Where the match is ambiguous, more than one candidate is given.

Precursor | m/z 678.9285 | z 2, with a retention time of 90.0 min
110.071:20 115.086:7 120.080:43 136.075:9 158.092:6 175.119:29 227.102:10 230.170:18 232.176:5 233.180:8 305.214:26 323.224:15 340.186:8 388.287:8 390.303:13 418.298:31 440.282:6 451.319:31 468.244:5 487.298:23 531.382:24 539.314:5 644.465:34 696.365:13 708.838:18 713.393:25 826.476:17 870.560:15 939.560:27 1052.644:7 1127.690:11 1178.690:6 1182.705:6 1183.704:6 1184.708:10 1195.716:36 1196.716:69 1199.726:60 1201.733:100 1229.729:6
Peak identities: {"158.092": "y_1-NH3", "175.119": "y_1", "305.214": "intact tag", "340.186": "LPE internal", "390.303": "a_1", "418.298": "b_1", "468.244": "PELQ internal", "487.298": "y_4", "531.382": "b_2", "644.465": "b_3", "696.365": "y_6-NH3", "713.393": "y_6", "826.476": "y_7", "870.560": "b_5", "939.560": "y_8"}
Match: [+304.2071]-LILPELQAR
Estimated confidence: confident
Lower-ranked matches: none
PTMs: a TMTpro tag on the N-terminus
Chemical formula: C56[13C]7H110N14[15N]2O16
Matched intensity: 36%
Bonds covered: 5 of 8
Residues whose order the peaks leave open: P4-E5, L6-A8

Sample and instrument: Biological source: Homo sapiens. Digestion protease: trypsin. Acquisition details: instrument Orbitrap Exploris 480, fragmentation HCD.